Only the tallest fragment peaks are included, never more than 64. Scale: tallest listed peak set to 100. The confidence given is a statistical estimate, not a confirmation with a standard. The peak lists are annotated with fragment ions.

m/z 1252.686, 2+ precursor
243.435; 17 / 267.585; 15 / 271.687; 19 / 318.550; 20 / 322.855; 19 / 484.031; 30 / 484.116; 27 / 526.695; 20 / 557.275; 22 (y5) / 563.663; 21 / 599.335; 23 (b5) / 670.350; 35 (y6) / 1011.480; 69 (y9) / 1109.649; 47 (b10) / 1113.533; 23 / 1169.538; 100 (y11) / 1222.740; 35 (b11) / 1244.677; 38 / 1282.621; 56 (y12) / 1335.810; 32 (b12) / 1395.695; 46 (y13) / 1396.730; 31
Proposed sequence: ILKEDLANLVIIGTPEDIGEHSK
Probability: 0.90
Elemental formula: C111H186N28O37
Monoisotopic mass: 2503.3534 Da
Bond coverage: 7 of 22
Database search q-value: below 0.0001
Protein match: Phosphate acetyltransferase (pta, A0ABV1D5M5)
Protein positions: 35-57
Protein's organism: Enterocloster hominis
Order taken from the database: I1-D5, L6-V10, G13-T14, P15-D17, G19-K23

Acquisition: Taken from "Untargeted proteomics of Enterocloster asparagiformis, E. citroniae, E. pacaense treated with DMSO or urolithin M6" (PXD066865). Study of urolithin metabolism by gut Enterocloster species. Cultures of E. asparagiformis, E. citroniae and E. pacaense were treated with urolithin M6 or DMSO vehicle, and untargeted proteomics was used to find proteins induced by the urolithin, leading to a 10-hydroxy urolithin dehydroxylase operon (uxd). Sample conditions: material: cell lysate; treatment: vehicle (DMSO); time: 4 h. Digestion of the proteins employed trypsin. The experiment used Orbitrap Fusion as its mass spectrometer.